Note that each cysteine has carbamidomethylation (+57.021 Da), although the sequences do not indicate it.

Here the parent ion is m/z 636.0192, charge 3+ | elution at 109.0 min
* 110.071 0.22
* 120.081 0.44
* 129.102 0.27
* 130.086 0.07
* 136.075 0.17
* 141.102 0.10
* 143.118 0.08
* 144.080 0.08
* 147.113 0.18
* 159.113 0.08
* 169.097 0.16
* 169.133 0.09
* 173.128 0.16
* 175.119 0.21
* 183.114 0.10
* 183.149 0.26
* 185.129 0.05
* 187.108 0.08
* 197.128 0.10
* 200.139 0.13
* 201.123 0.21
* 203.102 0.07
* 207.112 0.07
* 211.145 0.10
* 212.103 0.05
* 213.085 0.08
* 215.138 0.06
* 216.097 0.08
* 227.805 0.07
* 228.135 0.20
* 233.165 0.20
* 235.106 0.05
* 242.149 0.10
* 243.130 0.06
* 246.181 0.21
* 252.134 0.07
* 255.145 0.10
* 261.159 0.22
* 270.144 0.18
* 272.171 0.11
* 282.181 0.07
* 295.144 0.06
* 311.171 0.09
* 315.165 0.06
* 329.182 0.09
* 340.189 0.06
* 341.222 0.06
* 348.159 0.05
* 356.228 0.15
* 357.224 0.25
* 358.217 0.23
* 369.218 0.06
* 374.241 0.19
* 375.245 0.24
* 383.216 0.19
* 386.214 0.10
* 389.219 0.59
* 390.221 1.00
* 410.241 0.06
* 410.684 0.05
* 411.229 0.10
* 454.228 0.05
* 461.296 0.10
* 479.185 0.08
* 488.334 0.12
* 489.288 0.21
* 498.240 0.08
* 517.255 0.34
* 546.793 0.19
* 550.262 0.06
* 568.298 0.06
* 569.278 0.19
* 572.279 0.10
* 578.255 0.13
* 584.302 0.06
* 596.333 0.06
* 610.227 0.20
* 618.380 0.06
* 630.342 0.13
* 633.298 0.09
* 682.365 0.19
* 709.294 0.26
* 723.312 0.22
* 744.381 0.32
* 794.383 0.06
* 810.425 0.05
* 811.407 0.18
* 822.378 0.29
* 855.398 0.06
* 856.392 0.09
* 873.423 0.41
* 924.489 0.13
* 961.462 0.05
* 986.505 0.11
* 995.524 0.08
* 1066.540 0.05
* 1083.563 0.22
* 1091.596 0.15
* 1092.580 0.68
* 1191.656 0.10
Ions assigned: 110.071: imm H | 173.128: a2 | 175.119: y1 | 183.114: b2-H2O | 201.123: b2 | 270.144: b3-H2O | 282.181: PAL internal | 311.171: QSI-H2O internal | 315.165: SVQ internal | 329.182: QSI internal | 369.218: b4-H2O | 383.216: y3 | 454.228: y8-NH3^2+ | 498.240: y4 | 546.793: y10^2+ | 569.278: y5 | 584.302: b6-H2O | 596.333: y11^2+ | 630.342: precursor-NH3^3+ | 682.365: y6 | 794.383: y7-NH3 | 811.407: y7 | 924.489: y8 | 995.524: y9 | 1092.580: y10 | 1191.656: y11
Proposed peptides:
  ISSVQSIVPALEIAN[Deamidated]AHR	99%
Theoretical neutral mass: 1905.0320 Da; Cleavages seen: 11 of 17; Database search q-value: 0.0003; From protein: 60 kDa heat shock protein, mitochondrial (Hspd1, P63038); Position in protein: 251-268; Taxon: Mus musculus; Neutral mass: 1905.036 Da

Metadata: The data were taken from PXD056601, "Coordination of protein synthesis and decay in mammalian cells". Organism of origin: Mus musculus. The proteins underwent trypsin digestion. Setup: Orbitrap Exploris 480, HCD.